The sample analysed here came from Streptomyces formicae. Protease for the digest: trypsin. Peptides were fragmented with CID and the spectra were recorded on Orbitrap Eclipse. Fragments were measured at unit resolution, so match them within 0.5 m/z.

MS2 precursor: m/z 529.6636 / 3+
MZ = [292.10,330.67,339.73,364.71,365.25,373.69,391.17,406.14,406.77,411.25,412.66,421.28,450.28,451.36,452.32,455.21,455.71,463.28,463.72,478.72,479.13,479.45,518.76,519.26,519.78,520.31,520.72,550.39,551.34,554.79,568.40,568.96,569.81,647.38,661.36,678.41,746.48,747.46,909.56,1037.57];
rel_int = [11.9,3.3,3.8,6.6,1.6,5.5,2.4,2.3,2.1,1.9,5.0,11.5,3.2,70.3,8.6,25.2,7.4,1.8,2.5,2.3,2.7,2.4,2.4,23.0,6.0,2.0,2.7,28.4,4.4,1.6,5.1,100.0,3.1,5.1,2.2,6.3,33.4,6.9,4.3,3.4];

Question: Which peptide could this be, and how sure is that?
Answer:
#1 (+304.21)-QLTVYQVK(+304.21), secure, 99%

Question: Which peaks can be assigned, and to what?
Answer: 568.96 = b7 2+, 451.36 = y1, 746.48 = b4, 550.39 = y2, 455.21 = b5 2+, 519.26 = b6 2+, 421.28 = y4 2+, 452.32 = y1 isotope, 747.46 = b4 isotope, 364.71 = b4-H2O 2+, 678.41 = y3, 373.69 = b4 2+, 647.38 = b3, 551.34 = y2 isotope, 909.56 = b5, 339.73 = y3 2+, 1037.57 = b6

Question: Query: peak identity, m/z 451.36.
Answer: m/z: 451.36 | Ion: y1 | Description: the last residue (K), charge 1+